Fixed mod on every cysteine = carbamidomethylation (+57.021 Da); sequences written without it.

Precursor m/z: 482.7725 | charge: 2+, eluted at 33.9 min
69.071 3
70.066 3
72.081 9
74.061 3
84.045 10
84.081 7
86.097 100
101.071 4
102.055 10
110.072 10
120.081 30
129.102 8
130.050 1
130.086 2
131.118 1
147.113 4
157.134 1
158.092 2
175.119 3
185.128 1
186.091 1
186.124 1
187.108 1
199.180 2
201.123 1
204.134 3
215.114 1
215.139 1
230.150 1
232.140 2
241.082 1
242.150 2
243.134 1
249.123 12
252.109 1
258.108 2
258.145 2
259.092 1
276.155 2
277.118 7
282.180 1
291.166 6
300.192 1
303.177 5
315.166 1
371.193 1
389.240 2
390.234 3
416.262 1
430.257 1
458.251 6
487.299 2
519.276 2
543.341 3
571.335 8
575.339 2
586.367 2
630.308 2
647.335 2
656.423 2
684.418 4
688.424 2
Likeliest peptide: FEISVLEK
Conf.: very high
Theoretical neutral mass: 963.5277 Da; Share of listed intensity explained: 68%; Cleavages seen: 5 of 7; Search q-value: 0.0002; Protein: Ribosome-binding ATPase YchF (engD, B6EHG9); Protein positions: 160-167
Peak annotations: 86.097 is imm L/I, 120.081 is imm F, 249.123 is a2, 102.055 is imm E, 84.045 is imm E-H2O, 72.081 is imm V, 129.102 is y1-H2O, 84.081 is imm K-NH3, 277.118 is b2, 147.113 is y1, 688.424 is y6, 575.339 is y5, 130.086 is y1-NH3, 389.240 is y3, 276.155 is y2, 258.145 is y2-H2O, 300.192 is int. ISV, 282.180 is int. ISV-H2O, 187.108 is int. SV, 243.134 is int. EI, 201.123 is int. IS, 215.139 is int. EI-CO
Probable second peptide in the scan: RGPFLLIQEVSGK (3+, m/z 481.95): 204.134 is y2, 291.166 is y3, 390.234 is y4, 458.251 is b4, 519.276 is y5, 571.335 is b5, 647.335 is y6, 684.418 is b6

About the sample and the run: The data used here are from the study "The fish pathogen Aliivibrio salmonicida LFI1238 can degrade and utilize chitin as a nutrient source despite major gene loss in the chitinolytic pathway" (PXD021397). Sample organism: Aliivibrio salmonicida LFI1238. Conditions of this sample: strain: LFI1238; medium: minimal medium with 1% beta-chitin as sole carbon source; time: mid-exponential phase. Enzyme used for proteolysis: trypsin. Instrument = Q Exactive; fragmentation = HCD.